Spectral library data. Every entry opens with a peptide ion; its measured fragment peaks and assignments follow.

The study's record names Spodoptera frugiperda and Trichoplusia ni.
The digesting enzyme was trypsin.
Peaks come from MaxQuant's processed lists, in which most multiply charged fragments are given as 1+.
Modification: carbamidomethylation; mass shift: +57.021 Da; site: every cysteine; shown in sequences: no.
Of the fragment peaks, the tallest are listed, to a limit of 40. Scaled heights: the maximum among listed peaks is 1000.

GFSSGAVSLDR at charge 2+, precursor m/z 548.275
120.08 (204) (imm. F)
147.08 (32) (int. SS-CO)
157.06 (16) (int. SS-H2O)
175.07 (42) (int. SS)
175.12 (140) (y1)
177.10 (692) (a2)
178.24 (29)
205.10 (260) (b2)
214.08 (57) (int. SSG-H2O)
232.09 (18) (int. SSG)
273.12 (34) (y2-NH3)
274.12 (85) (b3-H2O)
275.14 (19)
285.12 (39)
290.15 (36) (y2)
292.13 (78) (b3)
303.13 (52) (int. SSGA)
316.13 (17)
342.14 (22)
361.15 (17) (b4-H2O)
403.23 (52) (y3)
428.22 (17)
471.20 (15)
473.24 (15) (y4-NH3)
479.23 (15)
485.28 (17)
489.21 (17) (b6-H2O)
490.26 (486) (y4)
521.26 (17)
539.27 (45) (p-H2O 2+)
589.33 (423) (y5)
660.37 (203) (y6)
664.84 (16)
717.39 (698) (y7)
786.41 (38) (y8-H2O)
804.42 (599) (y8)
855.44 (83)
873.44 (142) (y9-H2O)
891.45 (1000) (y9)
901.45 (28)
Confidence in the match: 0.99

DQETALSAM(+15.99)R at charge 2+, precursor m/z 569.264
129.22 (63)
133.06 (613)
155.76 (70)
156.68 (69)
175.12 (75) (y1)
178.24 (140)
226.08 (112) (b2-H2O)
227.07 (385) (b2-NH3)
244.09 (1000) (b2)
373.14 (130) (b3)
416.23 (338) (y4-CH4SO)
457.15 (81) (b4-NH3)
474.19 (90) (b4)
480.09 (117)
480.22 (819) (y4)
528.20 (85) (b5-NH3)
529.31 (277) (y5-CH4SO)
563.24 (101)
593.31 (467) (y5)
600.35 (458) (y6-CH4SO)
664.34 (537) (y6)
701.40 (763) (y7-CH4SO)
765.39 (693) (y7)
830.45 (545)
831.44 (113)
876.43 (112) (y8-H2O)
894.44 (766) (y8)
Confidence in the match: 0.99

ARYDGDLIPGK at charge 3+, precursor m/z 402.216
120.08 (22)
127.09 (23) (int. PG-CO)
129.10 (90) (y1-H2O)
130.09 (53) (y1-NH3)
136.08 (25) (imm. Y)
147.11 (116) (y1)
151.10 (19) (y3 2+)
155.08 (25) (int. PG)
159.09 (63)
173.09 (18)
175.12 (58)
177.10 (16)
178.24 (37)
186.12 (54) (y2-H2O)
187.11 (20) (y2-NH3)
201.12 (48)
204.13 (241) (y2)
211.12 (21) (b2-NH3)
215.14 (20)
244.17 (23)
283.18 (18) (y3-H2O)
286.10 (25)
288.20 (17)
295.10 (16)
301.19 (630) (y3)
377.22 (55)
414.27 (69) (y4)
419.99 (280)
428.26 (20)
474.31 (22)
506.24 (78) (b4)
516.29 (19)
517.29 (75)
563.28 (69)
606.30 (45)
660.27 (51) (b6-H2O)
678.29 (1000) (b6)
763.38 (20)
773.36 (18) (b7-H2O)
791.37 (293) (b7)
Confidence in the match: 0.99

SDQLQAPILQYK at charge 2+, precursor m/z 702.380
129.07 (74)
147.11 (117) (y1)
157.06 (65)
169.06 (178)
175.07 (83) (a2)
186.09 (336)
203.07 (215) (b2)
214.15 (66) (int. QL-CO)
220.09 (99)
242.15 (142) (int. QL)
244.09 (93) (int. DQ)
278.15 (68)
298.10 (97)
310.18 (195) (y2)
313.11 (78) (b3-H2O)
315.13 (281)
324.23 (82) (int. PIL)
331.12 (639) (b3)
353.18 (119)
416.21 (62) (a4)
420.23 (112) (y3-H2O)
421.21 (124) (y3-NH3)
438.24 (173) (y3)
441.22 (127)
444.21 (195) (b4)
452.29 (159) (int. PILQ)
523.33 (102)
551.32 (298) (y4)
588.28 (186)
643.31 (64) (b6)
761.46 (1000) (y6)
832.49 (791) (y7)
902.45 (131)
942.55 (78)
943.53 (406) (y8-NH3)
960.55 (417) (y8)
989.48 (571)
1073.64 (211) (y9)
1088.55 (254)
1217.59 (279)
Confidence in the match: 0.99